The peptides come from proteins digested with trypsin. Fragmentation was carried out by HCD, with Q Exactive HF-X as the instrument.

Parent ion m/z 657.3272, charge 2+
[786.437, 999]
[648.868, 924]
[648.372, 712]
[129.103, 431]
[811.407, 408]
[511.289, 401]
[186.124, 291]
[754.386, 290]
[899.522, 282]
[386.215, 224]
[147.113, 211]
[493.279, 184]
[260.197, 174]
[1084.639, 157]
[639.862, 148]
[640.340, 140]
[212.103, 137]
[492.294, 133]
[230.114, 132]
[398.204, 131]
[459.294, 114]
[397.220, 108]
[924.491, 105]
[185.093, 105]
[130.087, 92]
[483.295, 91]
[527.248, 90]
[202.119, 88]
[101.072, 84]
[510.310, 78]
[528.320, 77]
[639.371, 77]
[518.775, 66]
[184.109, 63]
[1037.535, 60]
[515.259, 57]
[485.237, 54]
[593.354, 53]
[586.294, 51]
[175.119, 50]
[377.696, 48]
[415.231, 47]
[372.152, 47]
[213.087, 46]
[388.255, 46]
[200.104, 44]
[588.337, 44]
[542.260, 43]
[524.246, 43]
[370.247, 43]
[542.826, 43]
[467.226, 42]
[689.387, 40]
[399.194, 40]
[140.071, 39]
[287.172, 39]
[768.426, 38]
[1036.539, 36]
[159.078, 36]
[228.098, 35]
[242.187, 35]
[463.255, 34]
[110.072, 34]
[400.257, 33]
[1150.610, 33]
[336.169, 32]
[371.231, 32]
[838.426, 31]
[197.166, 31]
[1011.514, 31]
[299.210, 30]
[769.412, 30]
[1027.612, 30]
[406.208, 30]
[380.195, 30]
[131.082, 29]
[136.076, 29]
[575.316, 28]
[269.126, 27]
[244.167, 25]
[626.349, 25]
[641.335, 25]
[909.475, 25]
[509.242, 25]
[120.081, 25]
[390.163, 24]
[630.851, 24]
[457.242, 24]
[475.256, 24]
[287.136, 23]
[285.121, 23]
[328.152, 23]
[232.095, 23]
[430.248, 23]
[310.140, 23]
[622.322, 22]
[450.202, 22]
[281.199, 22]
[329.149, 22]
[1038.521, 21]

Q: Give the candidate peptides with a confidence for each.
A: GTSGSLGPAAEPGGR (confident)

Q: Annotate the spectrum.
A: 175.119 y1 | 386.215 y4 | 515.259 y5 | 586.294 y6 | 754.386 y8 | 377.696 y8^2 | 811.407 y9 | 406.208 y9^2 | 924.491 y10 | 1011.514 y11 | 159.078 b2 | 390.163 b5 | 228.098 b3-18 | 285.121 b4-18 | 372.152 b5-18 | 485.237 b6-18 | 542.260 b7-18 | 131.082 a2
Likely co-fragmented peptide: QTGKLPTEAQLK, charge 2, m/z 657.38; its peaks: 147.113 y1 | 230.114 b2 | 260.197 y2 | 287.136 b3 | 388.255 y3 | 415.231 b4 | 459.294 y4 | 588.337 y5 | 689.387 y6 | 786.437 y7 | 899.522 y8 | 1027.612 y9 | 1084.639 y10